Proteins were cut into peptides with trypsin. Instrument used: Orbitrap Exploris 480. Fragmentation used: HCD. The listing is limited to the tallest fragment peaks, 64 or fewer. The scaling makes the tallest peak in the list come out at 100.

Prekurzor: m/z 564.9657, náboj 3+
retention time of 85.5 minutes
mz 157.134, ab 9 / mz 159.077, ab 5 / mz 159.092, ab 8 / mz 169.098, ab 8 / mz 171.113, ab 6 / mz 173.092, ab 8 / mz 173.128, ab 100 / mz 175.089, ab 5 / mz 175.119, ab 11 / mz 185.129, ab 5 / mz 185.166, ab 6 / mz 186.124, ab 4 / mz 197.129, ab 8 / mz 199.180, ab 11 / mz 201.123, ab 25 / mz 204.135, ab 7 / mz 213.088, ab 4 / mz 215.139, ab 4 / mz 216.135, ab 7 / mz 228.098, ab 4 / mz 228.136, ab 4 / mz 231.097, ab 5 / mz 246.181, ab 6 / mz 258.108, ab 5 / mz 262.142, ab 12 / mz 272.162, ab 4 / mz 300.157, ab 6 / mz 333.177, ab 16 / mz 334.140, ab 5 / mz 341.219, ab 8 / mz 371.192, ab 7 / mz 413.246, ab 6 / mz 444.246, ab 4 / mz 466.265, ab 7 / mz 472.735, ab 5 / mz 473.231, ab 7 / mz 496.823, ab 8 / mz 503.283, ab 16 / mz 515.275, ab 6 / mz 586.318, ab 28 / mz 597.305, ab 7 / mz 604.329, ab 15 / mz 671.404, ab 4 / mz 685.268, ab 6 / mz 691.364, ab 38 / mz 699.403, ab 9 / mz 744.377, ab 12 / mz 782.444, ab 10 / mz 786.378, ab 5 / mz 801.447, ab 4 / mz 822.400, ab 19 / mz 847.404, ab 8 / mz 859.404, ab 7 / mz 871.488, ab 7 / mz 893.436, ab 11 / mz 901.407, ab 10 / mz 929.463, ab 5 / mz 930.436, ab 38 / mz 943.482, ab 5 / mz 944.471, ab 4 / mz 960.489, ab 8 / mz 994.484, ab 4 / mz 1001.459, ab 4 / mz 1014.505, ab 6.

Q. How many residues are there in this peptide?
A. Length: 17 residues.

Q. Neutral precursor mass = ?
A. First m/z − 1.00728, then × 3: 1691.875 Da.

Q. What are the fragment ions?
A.
ion	m/z
b2	216.135
internal DAA	258.108
y2	262.142
internal TGL	272.162
internal IDA	300.157
y3	333.177
internal IDAA	371.192
b4	444.246
y5	503.283
b5	515.275
b6	586.318
y6	604.329
a7	671.404
y7	691.364
b7	699.403
b8-H2O	782.444
y8	822.400
b9	871.488
y9	893.436
y10	994.484

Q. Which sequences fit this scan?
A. SKIDAALTAMSTGLADK, high, 99%

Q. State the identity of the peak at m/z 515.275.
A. m/z: 515.275 | Ion: b5 | Description: the first 5 residues (SKIDA), charge 1+

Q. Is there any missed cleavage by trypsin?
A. After K2; 1 in total.

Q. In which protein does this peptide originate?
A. Glutathione S-transferase (gst-1, Q1LJ46), residues 129 to 145.

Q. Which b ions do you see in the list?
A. b2, b4, b5, b6, b7 and b9.